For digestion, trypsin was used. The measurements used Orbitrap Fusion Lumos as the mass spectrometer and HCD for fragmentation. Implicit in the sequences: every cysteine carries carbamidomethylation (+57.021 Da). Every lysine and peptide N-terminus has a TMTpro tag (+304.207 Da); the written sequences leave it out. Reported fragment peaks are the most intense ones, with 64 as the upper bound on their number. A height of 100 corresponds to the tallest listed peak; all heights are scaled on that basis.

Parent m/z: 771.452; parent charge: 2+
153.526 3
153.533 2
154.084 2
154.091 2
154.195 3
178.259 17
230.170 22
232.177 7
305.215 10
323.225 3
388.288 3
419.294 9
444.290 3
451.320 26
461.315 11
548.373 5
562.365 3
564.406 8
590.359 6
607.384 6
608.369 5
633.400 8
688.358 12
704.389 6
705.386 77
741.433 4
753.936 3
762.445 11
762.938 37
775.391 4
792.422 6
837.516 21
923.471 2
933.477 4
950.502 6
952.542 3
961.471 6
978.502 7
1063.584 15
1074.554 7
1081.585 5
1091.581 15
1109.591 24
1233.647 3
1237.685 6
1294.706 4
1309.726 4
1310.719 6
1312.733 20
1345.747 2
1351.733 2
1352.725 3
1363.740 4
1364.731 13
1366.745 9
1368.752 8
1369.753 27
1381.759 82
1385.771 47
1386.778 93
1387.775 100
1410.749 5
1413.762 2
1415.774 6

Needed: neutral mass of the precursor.
The neutral mass is 1540.889 Da, from (m/z − 1.00728) × 2.

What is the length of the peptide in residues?
It contains 7 residues.

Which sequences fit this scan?
REDSWLK (firm)

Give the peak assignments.
- 705.386: b3
- 762.938: precursor-NH3²⁺
- 451.320: y1
- 837.516: y4
- 1063.584: y6-H2O
- 1091.581: b6
- 688.358: b3-NH3
- 762.445: precursor-H2O²⁺
- 461.315: b1
- 305.215: intact tag
- 564.406: y2
- 1074.554: b6-NH3
- 978.502: b5
- 590.359: b2
- 792.422: b4
- 950.502: a5
- 961.471: b5-NH3
- 1081.585: y6
- 775.391: b4-NH3
- 562.365: a2
- 952.542: y5